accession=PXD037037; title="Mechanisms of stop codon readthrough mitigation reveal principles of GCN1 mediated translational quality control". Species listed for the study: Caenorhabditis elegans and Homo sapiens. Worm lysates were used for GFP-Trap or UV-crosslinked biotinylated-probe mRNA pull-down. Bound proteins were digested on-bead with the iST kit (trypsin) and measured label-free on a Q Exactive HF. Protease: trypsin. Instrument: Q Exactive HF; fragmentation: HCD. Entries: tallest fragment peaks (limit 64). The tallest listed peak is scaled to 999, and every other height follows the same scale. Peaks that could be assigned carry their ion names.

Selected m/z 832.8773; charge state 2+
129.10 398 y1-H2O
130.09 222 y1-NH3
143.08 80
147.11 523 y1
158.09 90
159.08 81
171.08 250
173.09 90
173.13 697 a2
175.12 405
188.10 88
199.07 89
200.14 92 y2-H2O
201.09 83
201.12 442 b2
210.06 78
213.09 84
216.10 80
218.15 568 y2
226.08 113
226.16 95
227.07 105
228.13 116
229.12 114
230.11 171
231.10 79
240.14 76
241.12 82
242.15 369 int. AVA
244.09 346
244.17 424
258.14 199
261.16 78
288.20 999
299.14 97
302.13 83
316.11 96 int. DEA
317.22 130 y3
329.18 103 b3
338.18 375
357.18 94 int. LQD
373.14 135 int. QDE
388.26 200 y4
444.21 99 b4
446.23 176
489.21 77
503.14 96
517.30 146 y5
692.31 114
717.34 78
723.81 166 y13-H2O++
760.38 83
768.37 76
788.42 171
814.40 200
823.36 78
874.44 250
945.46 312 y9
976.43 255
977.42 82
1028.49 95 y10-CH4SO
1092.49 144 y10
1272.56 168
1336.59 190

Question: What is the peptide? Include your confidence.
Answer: SLQDEM[Oxidation]ANQDEAVAK - 0.99

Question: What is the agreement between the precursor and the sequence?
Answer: +2.5 ppm, based on a calculated m/z of 832.8752.